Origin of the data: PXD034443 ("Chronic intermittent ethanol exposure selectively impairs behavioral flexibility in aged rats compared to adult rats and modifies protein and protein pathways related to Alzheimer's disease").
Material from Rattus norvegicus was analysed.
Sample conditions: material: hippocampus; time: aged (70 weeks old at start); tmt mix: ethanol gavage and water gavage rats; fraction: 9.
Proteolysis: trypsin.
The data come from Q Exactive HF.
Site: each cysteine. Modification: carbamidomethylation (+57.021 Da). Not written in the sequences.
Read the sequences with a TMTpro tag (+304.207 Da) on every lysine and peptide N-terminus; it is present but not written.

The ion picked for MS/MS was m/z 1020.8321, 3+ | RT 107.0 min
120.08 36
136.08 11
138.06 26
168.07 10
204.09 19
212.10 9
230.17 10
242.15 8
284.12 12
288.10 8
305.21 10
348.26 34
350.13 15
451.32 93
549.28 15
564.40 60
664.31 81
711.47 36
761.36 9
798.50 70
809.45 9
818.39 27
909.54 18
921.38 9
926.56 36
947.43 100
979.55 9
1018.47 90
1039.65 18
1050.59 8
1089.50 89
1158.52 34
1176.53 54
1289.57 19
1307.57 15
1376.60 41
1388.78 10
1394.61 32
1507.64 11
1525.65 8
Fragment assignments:
| m/z | ion |
|---|---|
| 451.32 | y_1 +K |
| 564.40 | y_2 +L |
| 711.47 | y_3 +F |
| 798.50 | y_4 +S |
| 926.56 | y_5 +Q |
| 1039.65 | y_6 +L |
| 1388.78 | y_9 +SDF |
| 549.28 | b_2 +ED |
| 664.31 | b_3 +D |
| 761.36 | b_4 +P |
| 818.39 | b_5 +G |
| 947.43 | b_6 +E |
| 1018.47 | b_7 +A |
| 1089.50 | b_8 +A |
| 1176.53 | b_9 +S |
| 1307.57 | b_10 +M |
| 1394.61 | b_11 +S |
| 1525.65 | b_12 +M |
| 909.54 | y_5-NH3 |
| 1158.52 | b_9-H2O |
| 1289.57 | b_10-H2O |
| 1376.60 | b_11-H2O |
| 1507.64 | b_12-H2O |
| 242.15 | internal-LQ |
| 284.12 | internal-PGE |
| 350.13 | internal-FSD |
| 120.08 | Imm-F |
| 305.21 | intact tag |
Best candidate: EDDPGEAASMSMFSDFLQSFLK
ID confidence: 99%
Modified residues: only the fixed ones; Formula: C123[13C]14H208N26[15N]4O44S2; Calculated monoisotopic mass: 3059.4753 Da; Share of listed intensity explained: 87%; Bond coverage: 18 of 21; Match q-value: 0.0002